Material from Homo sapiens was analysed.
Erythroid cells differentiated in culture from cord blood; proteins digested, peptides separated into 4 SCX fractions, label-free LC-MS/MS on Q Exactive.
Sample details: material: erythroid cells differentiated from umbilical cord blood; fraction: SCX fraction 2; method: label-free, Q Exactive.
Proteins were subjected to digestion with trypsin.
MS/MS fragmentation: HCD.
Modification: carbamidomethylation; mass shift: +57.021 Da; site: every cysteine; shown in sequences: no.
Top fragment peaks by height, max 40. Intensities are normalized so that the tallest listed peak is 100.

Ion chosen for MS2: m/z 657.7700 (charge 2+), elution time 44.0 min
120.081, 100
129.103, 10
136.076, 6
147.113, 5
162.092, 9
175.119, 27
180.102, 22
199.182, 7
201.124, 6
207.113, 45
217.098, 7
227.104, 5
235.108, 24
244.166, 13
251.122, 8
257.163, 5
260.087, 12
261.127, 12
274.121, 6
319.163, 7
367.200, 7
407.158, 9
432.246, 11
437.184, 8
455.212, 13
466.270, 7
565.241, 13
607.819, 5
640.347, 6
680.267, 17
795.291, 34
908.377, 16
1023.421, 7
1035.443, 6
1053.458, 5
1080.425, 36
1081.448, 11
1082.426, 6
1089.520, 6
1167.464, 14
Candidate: FSGDLDDQ[Deamidated]TCR, 99%
PTMs: deamidation on Q8 | Explained intensity: 63% | Bond coverage: 7 of 10 | Protein match: Lupus La protein (SSB, P05455) | Residues: 236-246 | Protein's organism: Homo sapiens | Observed mass: 1313.525 Da | Order taken from the database: G3-D4, Q8-C10
Annotated peaks: 120.081 is Imm-F; 207.113 is a2; 1080.425 is y9; 795.291 is y6; 175.119 is y1; 235.108 is b2; 680.267 is y5; 908.377 is y7; 1167.464 is y10; 565.241 is y4; 260.087 is int. SGD; 407.158 is b4; 217.098 is b2-H2O; 274.121 is b3-H2O